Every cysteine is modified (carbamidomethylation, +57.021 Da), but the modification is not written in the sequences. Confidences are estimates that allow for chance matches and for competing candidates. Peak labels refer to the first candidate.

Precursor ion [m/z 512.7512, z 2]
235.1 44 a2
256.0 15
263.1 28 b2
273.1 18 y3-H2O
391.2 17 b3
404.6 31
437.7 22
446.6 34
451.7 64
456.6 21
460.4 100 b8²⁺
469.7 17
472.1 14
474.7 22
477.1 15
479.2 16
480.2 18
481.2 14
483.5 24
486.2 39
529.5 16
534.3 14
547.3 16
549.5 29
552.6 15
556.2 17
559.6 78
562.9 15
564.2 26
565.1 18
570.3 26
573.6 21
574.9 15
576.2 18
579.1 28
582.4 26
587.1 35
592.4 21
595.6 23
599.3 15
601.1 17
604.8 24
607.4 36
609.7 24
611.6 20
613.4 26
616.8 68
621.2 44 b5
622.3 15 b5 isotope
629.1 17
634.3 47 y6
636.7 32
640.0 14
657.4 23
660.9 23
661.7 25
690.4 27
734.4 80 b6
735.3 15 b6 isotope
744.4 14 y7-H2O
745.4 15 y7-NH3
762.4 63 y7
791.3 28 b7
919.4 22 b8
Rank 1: DFKTELGQS
P(correct): 0.99
Formula: C44H69N11O17
Explained intensity: 31%
Bond coverage: 6 of 8
Protein: Eukaryotic peptide chain release factor subunit 1 (sup45, P79063)
Neutral mass: 1023.488 Da

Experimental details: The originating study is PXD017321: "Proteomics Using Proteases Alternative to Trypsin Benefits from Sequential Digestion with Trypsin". Derived from Schizosaccharomyces pombe OY26. Sample conditions: strain: oy26; material: whole cell lysate; extract: in-gel digest with AspN. Cleaved with Asp-N. Instrument used: LTQ Orbitrap Elite. Fragmentation used: CID. Fragment tolerance: 0.5 m/z.